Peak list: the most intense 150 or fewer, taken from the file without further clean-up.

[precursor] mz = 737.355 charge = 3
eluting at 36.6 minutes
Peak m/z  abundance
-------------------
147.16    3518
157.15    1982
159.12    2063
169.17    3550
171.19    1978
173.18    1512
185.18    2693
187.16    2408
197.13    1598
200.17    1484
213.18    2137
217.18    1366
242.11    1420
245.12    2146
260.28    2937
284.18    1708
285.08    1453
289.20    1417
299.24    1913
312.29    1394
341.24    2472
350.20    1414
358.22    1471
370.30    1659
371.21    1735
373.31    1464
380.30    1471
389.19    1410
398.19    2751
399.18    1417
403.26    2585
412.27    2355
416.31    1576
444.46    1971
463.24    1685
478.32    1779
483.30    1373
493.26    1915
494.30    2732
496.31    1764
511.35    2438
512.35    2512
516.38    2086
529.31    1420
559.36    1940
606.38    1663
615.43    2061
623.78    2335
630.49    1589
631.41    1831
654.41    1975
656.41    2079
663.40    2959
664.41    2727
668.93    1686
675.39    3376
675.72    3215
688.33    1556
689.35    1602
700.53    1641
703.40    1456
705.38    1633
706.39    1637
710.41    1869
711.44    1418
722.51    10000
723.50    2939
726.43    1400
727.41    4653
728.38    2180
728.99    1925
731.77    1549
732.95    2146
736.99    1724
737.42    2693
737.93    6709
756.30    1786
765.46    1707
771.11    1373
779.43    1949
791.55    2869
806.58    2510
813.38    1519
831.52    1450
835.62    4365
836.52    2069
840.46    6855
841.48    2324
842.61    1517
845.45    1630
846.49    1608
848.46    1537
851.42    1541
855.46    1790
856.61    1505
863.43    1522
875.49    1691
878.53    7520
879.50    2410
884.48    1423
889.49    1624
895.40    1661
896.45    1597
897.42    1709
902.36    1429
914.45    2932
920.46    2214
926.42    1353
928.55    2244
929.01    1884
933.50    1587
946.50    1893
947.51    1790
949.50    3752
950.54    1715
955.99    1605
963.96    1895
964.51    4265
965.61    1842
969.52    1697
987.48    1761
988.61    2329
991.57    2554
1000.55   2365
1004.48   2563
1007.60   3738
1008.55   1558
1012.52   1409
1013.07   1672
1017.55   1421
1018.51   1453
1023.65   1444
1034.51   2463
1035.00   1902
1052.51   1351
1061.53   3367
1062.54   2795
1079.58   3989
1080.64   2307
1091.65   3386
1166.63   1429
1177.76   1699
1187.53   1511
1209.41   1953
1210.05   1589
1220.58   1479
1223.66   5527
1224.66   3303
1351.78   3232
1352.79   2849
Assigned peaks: 147.16 y_1, 260.28 y_2, 373.31 y_3, 444.46 y_4, 494.30 b_10++, 559.36 y_5, 623.78 b_13++, 656.41 b_7, 688.33 b_14++, 722.51 y_6, 723.50 y_6 M+1, 727.41 b_8, 728.38 b_8 M+1, 806.58 y_15++, 835.62 y_7, 836.52 y_7 M+1, 840.46 b_9, 841.48 b_9 M+1, 964.51 y_8, 965.61 y_8 M+1, 987.48 b_10, 1034.51 y_19++, 1079.58 y_9, 1080.64 y_9 M+1, 1166.63 y_10, 1223.66 y_11, 1224.66 y_11 M+1
Shortlist:
  AAMSHTGALM(+15.99)GSDEIYDALLK	99%
Mods: oxidation on M10 | Chemical formula: C94H152N24O33S2 | Calculated monoisotopic mass: 2209.0395 Da | Explained intensity: 26% | Cleavages seen: 16 of 20 | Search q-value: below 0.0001 | From protein: 4-hydroxybutyrate--CoA ligase [ADP-forming] (Nmar_0206, A9A1Y1) | Position in protein: 252-272 | Precursor neutral mass: 2209.043 Da

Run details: This sample is of Nitrosopumilus maritimus SCM1 origin. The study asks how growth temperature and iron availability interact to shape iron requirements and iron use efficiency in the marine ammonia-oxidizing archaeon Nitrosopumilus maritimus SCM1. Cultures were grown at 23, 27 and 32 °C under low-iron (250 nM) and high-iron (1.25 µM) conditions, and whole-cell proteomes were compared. Sample conditions: strain: SCM1; material: whole cells; medium: trace metal clean medium with 1 mM ammonia. Digested with trypsin. The instrument was Orbitrap Fusion. MS2 resolution: low (0.5 m/z tolerance).